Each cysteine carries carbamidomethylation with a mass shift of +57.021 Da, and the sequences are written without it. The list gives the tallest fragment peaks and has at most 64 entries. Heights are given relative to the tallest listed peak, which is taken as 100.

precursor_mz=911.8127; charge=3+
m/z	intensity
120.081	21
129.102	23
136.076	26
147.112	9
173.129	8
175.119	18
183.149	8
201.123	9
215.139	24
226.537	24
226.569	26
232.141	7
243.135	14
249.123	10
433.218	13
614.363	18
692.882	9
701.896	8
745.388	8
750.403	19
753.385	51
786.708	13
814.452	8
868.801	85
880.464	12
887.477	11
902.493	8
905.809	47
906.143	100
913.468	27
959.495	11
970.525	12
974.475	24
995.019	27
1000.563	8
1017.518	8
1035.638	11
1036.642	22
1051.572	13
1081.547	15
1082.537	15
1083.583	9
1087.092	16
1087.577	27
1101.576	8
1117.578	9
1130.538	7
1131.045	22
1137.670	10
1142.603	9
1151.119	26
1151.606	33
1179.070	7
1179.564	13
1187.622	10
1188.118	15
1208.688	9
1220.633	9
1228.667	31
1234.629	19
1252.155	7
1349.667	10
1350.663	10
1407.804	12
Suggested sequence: EFRQAIAALIDRDFICNQVLQGR (0.50); alternatively EFRQALAALIDRDFICNQVLQGR (0.50)
Peak annotations (top candidate): 120.081 is F immonium, 175.119 is y1, 232.141 is y2, 249.123 is a2, 433.218 is b3, 692.882 is b12++, 745.388 is b6, 750.403 is b13++, 753.385 is y12++, 814.452 is y7, 868.801 is y22+++, 880.464 is b15++, 887.477 is b8, 905.809 is precursor-H2O+++, 906.143 is precursor-NH3+++, 959.495 is y16++, 974.475 is y8, 995.019 is y17++, 1000.563 is b9, 1017.518 is b17++, 1051.572 is y18++, 1081.547 is b18++, 1087.092 is y19++, 1087.577 is y9, 1142.603 is y20-NH3++, 1151.119 is y20++, 1187.622 is b20++, 1188.118 is b20++ M+1, 1220.633 is y21-NH3++, 1228.667 is b11, 1234.629 is y10, 1349.667 is y11, 1350.663 is y11 M+1

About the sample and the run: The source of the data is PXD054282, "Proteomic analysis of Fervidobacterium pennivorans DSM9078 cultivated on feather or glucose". Material from Fervidobacterium pennivorans DSM 9078 was analysed. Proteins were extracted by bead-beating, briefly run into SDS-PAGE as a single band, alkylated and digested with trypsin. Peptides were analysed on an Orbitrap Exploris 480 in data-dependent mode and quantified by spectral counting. Sample conditions: strain: DSM 9078; genome: CP003260. Digestion protease: trypsin. Mass spectrometer: Orbitrap Exploris 480.